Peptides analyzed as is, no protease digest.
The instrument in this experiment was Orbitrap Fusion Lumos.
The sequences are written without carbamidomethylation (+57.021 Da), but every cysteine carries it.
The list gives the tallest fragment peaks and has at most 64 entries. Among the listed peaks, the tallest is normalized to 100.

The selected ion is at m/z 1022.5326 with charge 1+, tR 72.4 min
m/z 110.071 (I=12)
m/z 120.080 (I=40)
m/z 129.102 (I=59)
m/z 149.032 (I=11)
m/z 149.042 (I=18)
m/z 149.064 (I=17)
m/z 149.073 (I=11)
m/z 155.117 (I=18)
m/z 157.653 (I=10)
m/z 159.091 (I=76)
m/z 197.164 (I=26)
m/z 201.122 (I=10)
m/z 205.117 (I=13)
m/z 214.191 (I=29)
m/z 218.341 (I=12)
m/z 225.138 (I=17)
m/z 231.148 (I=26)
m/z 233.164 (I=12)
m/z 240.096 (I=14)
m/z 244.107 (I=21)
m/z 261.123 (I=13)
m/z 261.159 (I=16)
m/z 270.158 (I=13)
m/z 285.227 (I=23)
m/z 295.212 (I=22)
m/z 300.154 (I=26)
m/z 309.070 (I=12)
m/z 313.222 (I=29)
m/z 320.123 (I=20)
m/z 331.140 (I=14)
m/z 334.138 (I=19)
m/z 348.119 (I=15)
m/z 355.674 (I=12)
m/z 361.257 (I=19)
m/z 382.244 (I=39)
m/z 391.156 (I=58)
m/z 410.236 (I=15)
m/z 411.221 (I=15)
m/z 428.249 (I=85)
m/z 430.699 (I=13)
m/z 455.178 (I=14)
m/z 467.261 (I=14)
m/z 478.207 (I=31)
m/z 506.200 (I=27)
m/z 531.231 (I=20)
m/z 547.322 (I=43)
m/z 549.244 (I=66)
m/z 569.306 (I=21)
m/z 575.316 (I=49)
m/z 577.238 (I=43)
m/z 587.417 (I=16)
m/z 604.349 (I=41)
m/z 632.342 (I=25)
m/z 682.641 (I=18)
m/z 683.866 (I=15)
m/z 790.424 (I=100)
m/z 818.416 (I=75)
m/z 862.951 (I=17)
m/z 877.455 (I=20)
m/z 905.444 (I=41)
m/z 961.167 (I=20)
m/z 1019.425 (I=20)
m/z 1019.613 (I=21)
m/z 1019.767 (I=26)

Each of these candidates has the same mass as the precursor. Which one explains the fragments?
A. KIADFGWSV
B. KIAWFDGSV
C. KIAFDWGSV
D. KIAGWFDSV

It is A, KIADFGWSV.

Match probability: 99%
Identified fragments: 205.117 y2, 313.222 b3, 428.249 b4, 575.316 b5, 632.342 b6, 818.416 b7, 905.444 b8, 410.236 b4-H2O, 411.221 b4-NH3, 214.191 a2, 285.227 a3, 547.322 a5, 790.424 a7, 877.455 a8, 300.154 internal-IAD, 320.123 internal-DFG, 331.140 internal-GWS, 334.138 internal-ADF, 478.207 internal-FGWS, 506.200 internal-DFGW, 120.080 F immonium, 159.091 W immonium